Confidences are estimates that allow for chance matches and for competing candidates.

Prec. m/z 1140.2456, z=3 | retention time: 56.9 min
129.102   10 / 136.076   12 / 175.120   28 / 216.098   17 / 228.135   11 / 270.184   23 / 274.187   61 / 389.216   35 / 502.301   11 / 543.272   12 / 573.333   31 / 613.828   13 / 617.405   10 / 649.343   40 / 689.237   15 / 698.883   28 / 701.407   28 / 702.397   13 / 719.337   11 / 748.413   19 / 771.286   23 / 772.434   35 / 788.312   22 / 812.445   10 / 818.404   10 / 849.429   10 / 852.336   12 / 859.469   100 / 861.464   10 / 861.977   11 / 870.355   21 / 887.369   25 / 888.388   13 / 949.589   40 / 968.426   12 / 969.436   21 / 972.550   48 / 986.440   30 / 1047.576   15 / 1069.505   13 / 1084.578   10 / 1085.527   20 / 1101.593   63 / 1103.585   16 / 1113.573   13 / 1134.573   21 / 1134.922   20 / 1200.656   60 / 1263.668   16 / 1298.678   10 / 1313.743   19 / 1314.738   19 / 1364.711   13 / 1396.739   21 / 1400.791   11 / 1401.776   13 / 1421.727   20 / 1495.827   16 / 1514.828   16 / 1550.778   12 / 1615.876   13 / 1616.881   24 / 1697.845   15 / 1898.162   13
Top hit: TNEDNDVVVVTSAMTQVTNSLVEISAQALDVR
Confidence in the match: firm, 99%
PTMs: none
Elemental formula: C142H240N40O55S
Theoretical neutral mass: 3417.6933 Da
Precursor mass error: +6.3 ppm
Backbone bonds with an ion: 21 of 31
Source protein: Aspartokinase (lysC, Q6LYH4)
Position in protein: 29-60
Ion assignments: y8 at 859.469, y10 at 1101.593, y2 at 274.187, y11 at 1200.656, y9 at 972.550, y7 at 772.434, y3 at 389.216, y5 at 573.333, b9 at 986.440, y1 at 175.120, y6 at 701.407, b8 at 887.369, y15 isotope at 1616.881, b7-17 at 771.286, b7 at 788.312, p-17(3+) at 1134.573, b8-17 at 870.355, b10 at 1085.527, y12 isotope at 1314.738, y12 at 1313.743, b2 at 216.098, y14 at 1514.828, b6 at 689.237, y15 at 1615.876, b9-18 at 968.426, internal QV at 228.135, y4 at 502.301, y13 at 1400.791, y10-17 at 1084.578
Probably co-isolated: TGQVLEAREEIAVVQVFEGTSELNTSETKVR (3+), giving y12 at 1364.711, b13 at 1396.739, y13 at 1421.727, b14 at 1495.827, y14 at 1550.778, y15 at 1697.845

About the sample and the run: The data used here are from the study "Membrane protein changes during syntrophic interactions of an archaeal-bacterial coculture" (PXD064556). The study's record names Nitratidesulfovibrio vulgaris str. Hildenborough and Methanococcus maripaludis S2. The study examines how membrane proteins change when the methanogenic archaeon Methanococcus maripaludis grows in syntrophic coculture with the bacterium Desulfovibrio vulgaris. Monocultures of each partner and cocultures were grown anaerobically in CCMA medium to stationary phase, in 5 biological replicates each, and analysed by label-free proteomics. The sample: treatment: monoculture; material: whole cells; medium: CCMA medium, anaerobic, 37 °C; time: stationary phase. Digestion was done with trypsin. The spectra come from Orbitrap Exploris 480, and fragmentation was by HCD.